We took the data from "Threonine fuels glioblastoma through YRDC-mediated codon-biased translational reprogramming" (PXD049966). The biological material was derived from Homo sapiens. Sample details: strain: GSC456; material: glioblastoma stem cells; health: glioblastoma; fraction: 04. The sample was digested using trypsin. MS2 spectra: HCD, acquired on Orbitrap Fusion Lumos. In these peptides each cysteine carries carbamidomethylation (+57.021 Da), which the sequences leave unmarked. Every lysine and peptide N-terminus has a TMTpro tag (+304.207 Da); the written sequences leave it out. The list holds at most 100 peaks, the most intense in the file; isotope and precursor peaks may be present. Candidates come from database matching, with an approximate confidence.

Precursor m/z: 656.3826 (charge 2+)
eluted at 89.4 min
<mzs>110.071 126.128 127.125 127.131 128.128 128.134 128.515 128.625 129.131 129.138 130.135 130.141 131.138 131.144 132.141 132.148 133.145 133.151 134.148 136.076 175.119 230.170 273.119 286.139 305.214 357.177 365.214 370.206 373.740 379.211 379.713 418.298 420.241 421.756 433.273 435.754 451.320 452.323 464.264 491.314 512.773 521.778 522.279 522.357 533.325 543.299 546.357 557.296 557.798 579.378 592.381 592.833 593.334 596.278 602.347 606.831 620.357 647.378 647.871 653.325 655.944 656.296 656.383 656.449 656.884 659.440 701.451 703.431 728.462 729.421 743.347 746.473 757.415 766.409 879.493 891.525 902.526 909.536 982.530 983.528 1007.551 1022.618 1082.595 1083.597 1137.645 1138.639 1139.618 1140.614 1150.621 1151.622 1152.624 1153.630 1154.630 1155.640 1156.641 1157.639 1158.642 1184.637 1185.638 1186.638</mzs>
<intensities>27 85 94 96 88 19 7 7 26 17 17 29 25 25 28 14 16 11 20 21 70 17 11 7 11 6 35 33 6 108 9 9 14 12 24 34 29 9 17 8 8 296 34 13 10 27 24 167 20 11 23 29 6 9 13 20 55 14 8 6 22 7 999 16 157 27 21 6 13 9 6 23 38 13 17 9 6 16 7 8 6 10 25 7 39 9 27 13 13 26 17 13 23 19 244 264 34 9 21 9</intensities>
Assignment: QLLSYIDR 99%
PTMs: only the fixed ones; Elemental formula: C53[13C]7H99N13[15N]2O17; Calculated monoisotopic mass: 1310.7519 Da; Precursor mass error: -0.9 ppm; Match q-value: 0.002; From protein: DNA replication licensing factor MCM7 (MCM7, P33993); Location: 389-396; Species: Homo sapiens; Termini: one end was not made by the enzyme
Interpreted peaks:
* 175.12 = y1
* 653.33 = y5
* 766.41 = y6
* 879.49 = y7
* 433.27 = b1
* 546.36 = b2
* 659.44 = b3
* 746.47 = b4
* 909.54 = b5
* 1022.62 = b6
* 1137.65 = b7
* 273.12 = y2-NH3
* 728.46 = b4-H2O
* 891.53 = b5-H2O
* 647.38 = p-H2O^2+
* 647.87 = p-NH3^2+
* 656.38 = p^2+
* 136.08 = imm. Y
* 305.21 = intact tag
* 126.13 = reporter ion
* 127.13 = reporter ion
* 127.13 = reporter ion
* 128.13 = reporter ion
* 128.13 = reporter ion
* 129.13 = reporter ion
* 129.14 = reporter ion
* 130.14 = reporter ion
* 130.14 = reporter ion
* 131.14 = reporter ion
* 131.14 = reporter ion
* 132.14 = reporter ion
* 132.15 = reporter ion
* 133.15 = reporter ion
* 133.15 = reporter ion
* 134.15 = reporter ion
* 656.88 = p^2+ M+1
* 1138.64 = b7 M+1